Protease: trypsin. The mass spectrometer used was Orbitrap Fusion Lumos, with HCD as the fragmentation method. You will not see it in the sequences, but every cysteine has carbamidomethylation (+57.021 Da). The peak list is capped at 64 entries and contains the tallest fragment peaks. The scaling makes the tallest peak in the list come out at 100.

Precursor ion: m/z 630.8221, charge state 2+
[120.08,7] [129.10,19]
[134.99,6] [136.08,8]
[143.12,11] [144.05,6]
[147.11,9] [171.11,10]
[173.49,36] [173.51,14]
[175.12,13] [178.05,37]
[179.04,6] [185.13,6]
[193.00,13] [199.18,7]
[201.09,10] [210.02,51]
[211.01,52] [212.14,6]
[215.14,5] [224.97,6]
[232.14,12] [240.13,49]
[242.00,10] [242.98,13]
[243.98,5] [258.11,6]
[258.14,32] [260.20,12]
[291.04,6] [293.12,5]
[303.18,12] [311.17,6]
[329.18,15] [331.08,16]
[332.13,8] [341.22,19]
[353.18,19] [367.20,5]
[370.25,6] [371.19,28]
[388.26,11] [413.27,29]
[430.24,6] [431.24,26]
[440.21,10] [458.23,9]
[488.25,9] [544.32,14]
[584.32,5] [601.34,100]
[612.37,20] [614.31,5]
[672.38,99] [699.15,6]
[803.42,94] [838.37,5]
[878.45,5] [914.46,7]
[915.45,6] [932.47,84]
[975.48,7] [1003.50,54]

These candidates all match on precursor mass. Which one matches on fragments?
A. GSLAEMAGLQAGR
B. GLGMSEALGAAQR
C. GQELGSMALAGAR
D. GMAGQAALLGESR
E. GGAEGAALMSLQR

Choice A (GSLAEMAGLQAGR). Counting the matched b and y ions gives 13 for A, 3 for B, 2 for C, 1 for D and 2 for E.

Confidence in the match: 99%
Peak annotations:
* 175.12 = y1
* 232.14 = y2
* 303.18 = y3
* 431.24 = y4
* 544.32 = y5
* 601.34 = y6
* 672.38 = y7
* 803.42 = y8
* 932.47 = y9
* 1003.50 = y10
* 258.14 = b3
* 329.18 = b4
* 458.23 = b5
* 584.32 = y6-NH3
* 914.46 = y9-H2O
* 915.45 = y9-NH3
* 240.13 = b3-H2O
* 311.17 = b4-H2O
* 440.21 = b5-H2O
* 143.12 = int. GL-CO
* 171.11 = int. GL
* 185.13 = int. LA
* 201.09 = int. AE
* 332.13 = int. AEM